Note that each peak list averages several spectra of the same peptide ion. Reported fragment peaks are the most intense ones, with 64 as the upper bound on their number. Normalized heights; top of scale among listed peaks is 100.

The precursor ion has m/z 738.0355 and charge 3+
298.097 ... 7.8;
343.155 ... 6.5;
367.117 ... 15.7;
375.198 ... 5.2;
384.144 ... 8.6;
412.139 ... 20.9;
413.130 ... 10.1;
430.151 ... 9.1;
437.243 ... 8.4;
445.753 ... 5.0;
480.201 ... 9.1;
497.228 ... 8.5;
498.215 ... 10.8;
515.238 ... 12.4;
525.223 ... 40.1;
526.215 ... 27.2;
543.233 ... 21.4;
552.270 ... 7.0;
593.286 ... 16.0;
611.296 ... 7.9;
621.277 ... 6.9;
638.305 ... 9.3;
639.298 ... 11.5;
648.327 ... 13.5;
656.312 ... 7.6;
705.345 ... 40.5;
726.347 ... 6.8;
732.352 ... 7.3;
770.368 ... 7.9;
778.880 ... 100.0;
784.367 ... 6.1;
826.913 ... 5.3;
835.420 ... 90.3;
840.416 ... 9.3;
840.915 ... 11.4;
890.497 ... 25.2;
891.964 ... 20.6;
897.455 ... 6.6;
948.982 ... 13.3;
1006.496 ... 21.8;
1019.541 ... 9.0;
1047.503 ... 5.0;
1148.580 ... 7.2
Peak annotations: y3 +YVR at 437.24, y4 +D at 552.27, y7 +PLK at 890.50, y7^2 at 445.75, y8 +E at 1019.54, y9 +E at 1148.58, y10^2 +F at 648.33, y11^2 +N at 705.35, y12^2 +F at 778.88, y13^2 +L at 835.42, y14^2 +L at 891.96, y15^2 +N at 948.98, y16^2 +D at 1006.50, b4 at 430.15, b5 +L at 543.23, b6 +L at 656.31, y12-17^2 at 770.37, y13-17^2 at 826.91, b3-18 at 298.10, b4-18 at 412.14, b5-18 at 525.22, b6-18 at 638.31, a5 at 515.24, precursor-17^3 at 732.35, DNL internal at 343.16, LFN internal at 375.20
Putative peptide: EADNLLFNFEEPLKDYVR
Confidence: almost certain, 99%
Modifications: none
Molecular formula: C101H150N24O32
Backbone bonds with an ion: 12 of 17
Stretches of unproven order: E1-A2, P12-K14, Y16-R18

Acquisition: Sample species: Zea mays. The peptide ions were fragmented by CID.